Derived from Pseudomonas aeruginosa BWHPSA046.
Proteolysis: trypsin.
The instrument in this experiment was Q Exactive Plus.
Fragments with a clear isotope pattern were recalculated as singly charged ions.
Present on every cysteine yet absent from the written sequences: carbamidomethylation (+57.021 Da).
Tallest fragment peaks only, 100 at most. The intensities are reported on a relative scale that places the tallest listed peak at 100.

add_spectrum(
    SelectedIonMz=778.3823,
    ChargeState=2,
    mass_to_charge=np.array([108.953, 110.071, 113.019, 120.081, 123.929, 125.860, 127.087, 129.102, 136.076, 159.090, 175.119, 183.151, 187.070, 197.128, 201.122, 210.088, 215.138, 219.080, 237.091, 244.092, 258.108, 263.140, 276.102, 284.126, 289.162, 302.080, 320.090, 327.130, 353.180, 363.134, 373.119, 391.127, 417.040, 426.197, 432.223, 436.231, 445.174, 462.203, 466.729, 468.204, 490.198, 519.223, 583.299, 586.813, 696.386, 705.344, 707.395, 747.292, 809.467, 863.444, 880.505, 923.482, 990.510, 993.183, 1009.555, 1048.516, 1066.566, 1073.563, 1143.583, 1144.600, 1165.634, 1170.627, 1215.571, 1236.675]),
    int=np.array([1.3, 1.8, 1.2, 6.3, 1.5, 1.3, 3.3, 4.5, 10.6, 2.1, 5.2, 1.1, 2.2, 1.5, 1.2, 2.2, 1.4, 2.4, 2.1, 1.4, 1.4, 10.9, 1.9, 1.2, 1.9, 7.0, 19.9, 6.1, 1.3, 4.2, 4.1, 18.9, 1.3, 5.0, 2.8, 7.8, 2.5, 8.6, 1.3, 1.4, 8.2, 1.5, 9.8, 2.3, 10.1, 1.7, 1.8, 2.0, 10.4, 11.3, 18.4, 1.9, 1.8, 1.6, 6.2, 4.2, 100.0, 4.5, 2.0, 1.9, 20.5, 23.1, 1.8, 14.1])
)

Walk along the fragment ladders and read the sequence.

At charge 2+, a precursor m/z of 778.3823 gives a neutral mass of 1554.750 Da.

Here is the y series, read from the C-terminus and starting from water plus a proton (19.018):
y1 175.119: +156.101 = R
y2 289.162: +114.043 = N
y3 436.231: +147.069 = F
y4 583.299: +147.068 = F
y5 696.386: +113.087 = L/I
y6 809.467: +113.081 = L/I
y7 880.505: +71.038 = A
y8 1009.555: +129.050 = E
y9 1066.566: +57.011 = G
y10 1165.634: +99.068 = V
y11 1236.675: +71.041 = A
Subtract the last y ion from the whole peptide (MH+): 319.08 = a gap, not read here

The b series goes from the N-terminus, and its starting value is a proton (1.007):
b(n) 320.090: +319.083 = a gap, not read here
b(n) 391.127: +71.037 = A
b(n) 490.198: +99.071 = V
b(n) 747.292: +257.094 = a gap that fits C(+57.02) + P, or E + Q (order open)

Together the steps give <319.083>AVGEALLFFNR, with each open stretch written as its mass. Leu and Ile weigh the same, so both are written L.

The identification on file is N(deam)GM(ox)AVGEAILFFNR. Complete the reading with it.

The gap of 319.083 is N(deam)GM(ox), calculated 319.084.
Calculated mass 1554.750 Da; observed 1554.750 Da.

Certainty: 99%
Labelled peaks: Imm-F = 120.08 | y1 = 175.12 | int GE = 187.07 | int M(ox)A = 219.08 | int GEA = 258.11 | int GM(ox)A = 276.10 | y2 = 289.16 | b3-H2O = 302.08 | b3 = 320.09 | b4-CH4SO = 327.13 | a4 = 363.13 | b4-H2O = 373.12 | b4 = 391.13 | b5-CH4SO = 426.20 | y3 = 436.23 | a5 = 462.20 | b5 = 490.20 | y4 = 583.30 | y5 = 696.39 | b8 = 747.29 | y6 = 809.47 | y7 = 880.51 | y8 = 1009.56 | y9 = 1066.57 | y10 = 1165.63 | y11 = 1236.68